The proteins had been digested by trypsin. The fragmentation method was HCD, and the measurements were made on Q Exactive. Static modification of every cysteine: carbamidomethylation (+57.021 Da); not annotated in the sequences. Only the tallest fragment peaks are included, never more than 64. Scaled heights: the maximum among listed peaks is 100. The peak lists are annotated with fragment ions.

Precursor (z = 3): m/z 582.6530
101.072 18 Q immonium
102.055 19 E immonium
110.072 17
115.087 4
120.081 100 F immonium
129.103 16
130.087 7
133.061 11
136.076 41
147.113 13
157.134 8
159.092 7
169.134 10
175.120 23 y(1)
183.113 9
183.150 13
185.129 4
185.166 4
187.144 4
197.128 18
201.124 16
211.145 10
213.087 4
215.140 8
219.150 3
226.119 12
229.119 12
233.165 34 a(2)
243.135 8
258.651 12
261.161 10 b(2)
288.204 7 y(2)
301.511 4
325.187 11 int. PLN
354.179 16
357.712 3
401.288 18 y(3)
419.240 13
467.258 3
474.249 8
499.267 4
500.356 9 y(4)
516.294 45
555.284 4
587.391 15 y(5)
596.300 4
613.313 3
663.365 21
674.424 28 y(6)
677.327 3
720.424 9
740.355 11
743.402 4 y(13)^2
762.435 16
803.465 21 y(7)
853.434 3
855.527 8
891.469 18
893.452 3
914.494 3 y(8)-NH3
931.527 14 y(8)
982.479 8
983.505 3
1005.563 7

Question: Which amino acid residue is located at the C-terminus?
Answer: R, that is, arginine.

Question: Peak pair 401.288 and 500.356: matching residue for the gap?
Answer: The difference is 99.068, which corresponds to valine (V), residue mass 99.068.

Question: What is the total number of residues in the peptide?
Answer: Number of residues: 15.

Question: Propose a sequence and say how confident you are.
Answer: LFPLNTEQESSVLLR
Assignment confidence: very strong, 99%

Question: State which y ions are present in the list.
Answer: y1, y2, y3, y4, y5, y6, y7, y8 and y13.

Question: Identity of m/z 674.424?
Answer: The annotation at m/z 674.424 is y(6), which stands for the last 6 residues (SSVLLR), charge 1+.

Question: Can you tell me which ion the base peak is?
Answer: m/z 120.081, ion F immonium, the immonium ion of phenylalanine.